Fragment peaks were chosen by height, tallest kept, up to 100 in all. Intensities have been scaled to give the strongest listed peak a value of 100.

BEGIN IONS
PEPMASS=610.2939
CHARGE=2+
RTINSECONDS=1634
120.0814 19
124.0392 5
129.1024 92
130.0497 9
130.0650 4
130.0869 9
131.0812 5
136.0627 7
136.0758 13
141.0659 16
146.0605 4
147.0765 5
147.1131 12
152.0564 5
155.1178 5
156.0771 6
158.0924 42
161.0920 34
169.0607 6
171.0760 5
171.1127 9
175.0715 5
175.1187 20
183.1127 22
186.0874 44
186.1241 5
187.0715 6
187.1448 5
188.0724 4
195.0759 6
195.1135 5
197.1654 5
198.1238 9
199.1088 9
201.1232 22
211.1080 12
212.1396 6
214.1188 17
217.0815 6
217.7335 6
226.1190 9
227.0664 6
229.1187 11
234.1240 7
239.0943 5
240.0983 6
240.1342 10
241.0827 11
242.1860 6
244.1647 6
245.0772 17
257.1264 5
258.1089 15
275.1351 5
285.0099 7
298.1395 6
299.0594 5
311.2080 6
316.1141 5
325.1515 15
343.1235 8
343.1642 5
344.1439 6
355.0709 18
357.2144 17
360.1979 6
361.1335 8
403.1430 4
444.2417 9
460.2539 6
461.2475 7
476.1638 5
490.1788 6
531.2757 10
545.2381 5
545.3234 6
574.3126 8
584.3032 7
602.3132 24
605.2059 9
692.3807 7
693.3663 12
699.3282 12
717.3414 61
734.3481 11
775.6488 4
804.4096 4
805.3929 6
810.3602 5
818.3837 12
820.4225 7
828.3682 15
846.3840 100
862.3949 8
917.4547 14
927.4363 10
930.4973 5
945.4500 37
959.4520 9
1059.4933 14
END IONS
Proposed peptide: KLDSSADEVNAA [0.99]
Elemental formula: C49H82N14O22; Precursor mass error: +0.4 ppm; Matched intensity: 35%; Cleavages seen: 9 of 11; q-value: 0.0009; Specificity: one end was not made by the enzyme
Marked peaks: 161.0920 (y2), 275.1351 (y3), 242.1860 (b2), 357.2144 (b3), 444.2417 (b4), 531.2757 (b5), 602.3132 (b6), 717.3414 (b7), 846.3840 (b8), 945.4500 (b9), 1059.4933 (b10), 257.1264 (y3-H2O), 258.1089 (y3-NH3), 584.3032 (b6-H2O), 699.3282 (b7-H2O), 828.3682 (b8-H2O), 927.4363 (b9-H2O), 818.3837 (a8), 917.4547 (a9), 316.1141 (ADE internal), 344.1439 (DEV internal), 361.1335 (DSSA internal), 403.1430 (SADE internal)

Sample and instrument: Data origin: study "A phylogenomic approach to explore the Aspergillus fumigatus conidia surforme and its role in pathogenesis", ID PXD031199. Sample conditions: material: conidial surface peptides (trypsin shaving); medium: potato dextrose agar. The digesting enzyme was trypsin. Measurements were performed with Q Exactive HF as the instrument.